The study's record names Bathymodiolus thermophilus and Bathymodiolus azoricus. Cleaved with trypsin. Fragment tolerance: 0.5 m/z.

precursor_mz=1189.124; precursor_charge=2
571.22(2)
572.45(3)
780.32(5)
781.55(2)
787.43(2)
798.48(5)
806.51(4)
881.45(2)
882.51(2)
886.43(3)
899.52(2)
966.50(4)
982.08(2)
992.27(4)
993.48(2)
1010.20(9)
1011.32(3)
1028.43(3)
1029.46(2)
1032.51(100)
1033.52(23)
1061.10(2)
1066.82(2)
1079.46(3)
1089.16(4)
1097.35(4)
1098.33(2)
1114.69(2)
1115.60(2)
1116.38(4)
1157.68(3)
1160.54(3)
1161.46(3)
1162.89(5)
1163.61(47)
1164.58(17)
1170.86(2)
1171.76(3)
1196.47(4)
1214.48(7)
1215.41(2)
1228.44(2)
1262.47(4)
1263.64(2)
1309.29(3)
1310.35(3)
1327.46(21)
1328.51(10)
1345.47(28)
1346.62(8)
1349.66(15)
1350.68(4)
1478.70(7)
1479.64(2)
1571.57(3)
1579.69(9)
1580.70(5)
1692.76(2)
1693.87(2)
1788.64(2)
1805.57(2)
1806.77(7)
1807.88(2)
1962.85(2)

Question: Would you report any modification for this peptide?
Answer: The answer is no.

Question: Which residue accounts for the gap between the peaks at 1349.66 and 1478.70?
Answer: The separation is 129.04, consistent with glutamate (E) at residue mass 129.04.

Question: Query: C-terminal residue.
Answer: Lysine, written K.

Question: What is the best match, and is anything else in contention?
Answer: SIVDGVNLTESVMPESFNVLVK (prob. 99%)

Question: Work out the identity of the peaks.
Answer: y9 at 1032.51, y10 at 1163.61, b13 at 1345.47, y9 M+1 at 1033.52, b13-H2O at 1327.46, y10 M+1 at 1164.58, y12 at 1349.66, b13-H2O M+1 at 1328.51, y14 at 1579.69, b10-H2O or b19++ at 1010.20, b13 M+1 at 1346.62, b12 at 1214.48, y13 at 1478.70, y16 at 1806.77, b8-H2O at 780.32, b8 at 798.48, y14 M+1 at 1580.70, y11 at 1262.47, b12-H2O at 1196.47, y12 M+1 at 1350.68, y7 at 806.51, b11-H2O at 1097.35, y20++ at 1089.16, b15 at 1571.57, b10 at 1028.43, y5 at 572.45, y15 at 1692.76, b12 M+1 at 1215.41, b11 at 1115.60, b10 M+1 at 1029.46, y18++ at 982.08, y16 M+1 at 1807.88, y13 M+1 at 1479.64, y11 M+1 at 1263.64, y15 M+1 at 1693.87, b9-H2O at 881.45, b6 at 571.22